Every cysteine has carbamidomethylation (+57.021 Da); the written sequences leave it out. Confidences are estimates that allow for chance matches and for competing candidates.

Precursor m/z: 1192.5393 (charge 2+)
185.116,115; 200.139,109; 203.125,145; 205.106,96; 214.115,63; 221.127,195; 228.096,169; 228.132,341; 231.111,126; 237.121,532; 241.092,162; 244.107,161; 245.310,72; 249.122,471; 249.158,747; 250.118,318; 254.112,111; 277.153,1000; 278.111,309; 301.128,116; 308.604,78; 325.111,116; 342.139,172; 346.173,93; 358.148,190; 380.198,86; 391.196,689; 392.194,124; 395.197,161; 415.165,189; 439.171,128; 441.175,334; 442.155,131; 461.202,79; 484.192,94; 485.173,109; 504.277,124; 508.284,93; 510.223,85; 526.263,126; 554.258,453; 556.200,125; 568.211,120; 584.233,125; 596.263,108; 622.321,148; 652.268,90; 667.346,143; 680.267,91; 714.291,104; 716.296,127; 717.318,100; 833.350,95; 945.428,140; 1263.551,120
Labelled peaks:
237.12: y2 +FA
596.26: y6
277.15: b2 +IY
504.28: b4 +IN
667.35: b5 +Y
945.43: b7 +YD
249.16: a2
358.15: internal-GWN
391.20: internal-YIN
441.18: internal-NYY
442.16: internal-YYD
554.26: internal-YINY
556.20: internal-NYYD
ID: IYINYYDMNAANVGWNGSTFA
Posterior probability: 0.90
Next best: n/a
Chemical formula: C109H150N26O33S | Calculated monoisotopic mass: 2383.0579 Da | Intensity explained: 44% | Bond coverage: 6 of 20 | From protein: Macrophage migration inhibitory factor (MIF, P80928) | Location: 95-115 | Protein's organism: Sus scrofa | Neutral mass: 2383.064 Da | Residues whose order the peaks leave open: I1-Y2, I3-N4, Y6-D7, M8-W15, N16-T19, F20-A21

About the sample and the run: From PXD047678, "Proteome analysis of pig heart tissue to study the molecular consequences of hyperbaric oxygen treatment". The sample is from Sus scrofa domesticus. Experimental condition: material: heart tissue (left ventricle); treatment: control (normobaric ventilation); extract: Triton X-100 insoluble pellet (myofilaments). The proteins had been digested by trypsin. MS instrument: Q Exactive | fragmentation: HCD.